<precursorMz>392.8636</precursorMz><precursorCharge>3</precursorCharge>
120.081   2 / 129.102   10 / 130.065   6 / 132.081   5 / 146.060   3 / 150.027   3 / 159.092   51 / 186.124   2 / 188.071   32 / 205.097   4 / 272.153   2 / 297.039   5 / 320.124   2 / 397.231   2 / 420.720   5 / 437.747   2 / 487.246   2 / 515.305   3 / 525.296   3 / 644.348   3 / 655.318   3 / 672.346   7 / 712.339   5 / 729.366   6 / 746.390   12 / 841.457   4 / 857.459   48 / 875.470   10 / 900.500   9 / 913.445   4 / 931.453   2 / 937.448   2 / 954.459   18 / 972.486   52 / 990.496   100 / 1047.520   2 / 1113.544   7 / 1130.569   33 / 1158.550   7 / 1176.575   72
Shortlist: {"RTREEGKDW": "99%"}
PTMs: none
Error: +0.5 ppm
Intensity explained: 47%
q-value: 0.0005
Taxon: Homo sapiens
Observed mass: 1175.569 Da
Peaks accounted for:
m/z 205.097: y1
m/z 320.124: y2
m/z 272.153: b4++
m/z 672.346: b5
m/z 729.366: b6
m/z 857.459: b7
m/z 972.486: b8
m/z 397.231: b3-NH3
m/z 655.318: b5-NH3
m/z 712.339: b6-NH3
m/z 420.720: b7-NH3++
m/z 644.348: a5
m/z 1176.575: precursor
m/z 159.092: imm. W

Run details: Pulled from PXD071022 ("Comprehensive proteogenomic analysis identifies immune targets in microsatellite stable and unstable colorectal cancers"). organism=Homo sapiens. Recorded for this sample: material: primary tumor tissue (colon); clinical group: colorectal adenocarcinoma; extract: HLA class I peptides (W6/32 immunoprecipitation). Peptides analyzed as is, no protease digest. MS/MS acquired on Orbitrap Ascend.